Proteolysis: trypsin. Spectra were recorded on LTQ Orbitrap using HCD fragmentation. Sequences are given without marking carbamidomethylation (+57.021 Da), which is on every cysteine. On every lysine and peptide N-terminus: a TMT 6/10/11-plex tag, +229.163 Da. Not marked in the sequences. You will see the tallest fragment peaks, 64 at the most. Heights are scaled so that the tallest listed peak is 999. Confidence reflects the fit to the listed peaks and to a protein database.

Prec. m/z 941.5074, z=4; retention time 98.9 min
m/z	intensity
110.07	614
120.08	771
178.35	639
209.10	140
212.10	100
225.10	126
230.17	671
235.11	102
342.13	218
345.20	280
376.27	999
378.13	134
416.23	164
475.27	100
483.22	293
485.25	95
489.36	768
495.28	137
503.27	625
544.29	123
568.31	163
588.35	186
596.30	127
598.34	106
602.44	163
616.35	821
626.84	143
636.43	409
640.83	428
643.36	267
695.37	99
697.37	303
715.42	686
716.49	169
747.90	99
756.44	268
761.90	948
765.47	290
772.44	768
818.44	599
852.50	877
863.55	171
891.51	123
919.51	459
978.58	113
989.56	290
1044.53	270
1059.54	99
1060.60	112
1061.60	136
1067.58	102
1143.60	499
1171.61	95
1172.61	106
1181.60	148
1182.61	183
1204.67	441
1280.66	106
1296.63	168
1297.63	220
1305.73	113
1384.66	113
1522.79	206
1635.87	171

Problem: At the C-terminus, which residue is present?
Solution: Lysine, i.e. K.

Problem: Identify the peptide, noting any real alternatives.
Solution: GGEAVLCQVHLELPPSSNIVQTPEDFNLLK
Certainty: high, 98%

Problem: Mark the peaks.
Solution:
110.07  imm. H
120.08  imm. F
230.17  intact tag
342.13  PED internal
376.27  y1+
483.22  PPSSN internal
489.36  y2+
544.29  b4+
596.30  PPSSNI internal
602.44  y3+
640.83  b10++
643.36  b5+
697.37  b11++
716.49  y4+
756.44  b6+
761.90  b12++
818.44  b13++
863.55  y5+
978.58  y6+
1044.53  b8+
1059.54  b18++
1143.60  b9+
1204.67  y8+
1280.66  b10+
1305.73  y9+
1522.79  b12+
1635.87  b13+